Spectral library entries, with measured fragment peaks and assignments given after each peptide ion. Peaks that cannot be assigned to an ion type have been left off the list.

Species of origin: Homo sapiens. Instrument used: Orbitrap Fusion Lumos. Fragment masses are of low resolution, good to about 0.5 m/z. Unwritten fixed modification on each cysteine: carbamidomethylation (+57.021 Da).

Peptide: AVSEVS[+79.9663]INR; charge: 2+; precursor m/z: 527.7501
143.16/98% a2
171.13/50% b2
175.14/29% y1
258.13/11% b3
289.19/10% y2
369.22/10% b4-H2O
387.39/12% b4
399.27/11% y6²⁺
471.30/21% y4-H3PO4
478.49/33% p-H3PO4²⁺
518.97/66% p-H2O²⁺
569.23/17% y4
570.32/45% y5-H3PO4
571.36/16% y5-H3PO4+i
668.40/13% y5 or b7-H3PO4
699.39/11% y6-H3PO4
786.48/100% y7-H3PO4
787.46/34% y7-H3PO4+i
884.42/48% y7
Probability correct: 99%

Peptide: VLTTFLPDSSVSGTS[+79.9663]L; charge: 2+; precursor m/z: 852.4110
120.17/52% imm F
185.11/61% a2
201.10/92% y2-H3PO4
213.12/74% b2
296.21/35% b3-H2O
314.12/37% b3
397.19/34% b4-H2O
457.16/35% y4
526.28/45% y5-H2O
544.32/100% y5 or b5-H2O
562.35/53% b5
657.35/45% b6-H2O
658.34/25% b6-H2O+i
675.40/35% b6
887.47/26% b8
931.39/38% y10-H3PO4
1029.49/52% y10
Probability correct: 95%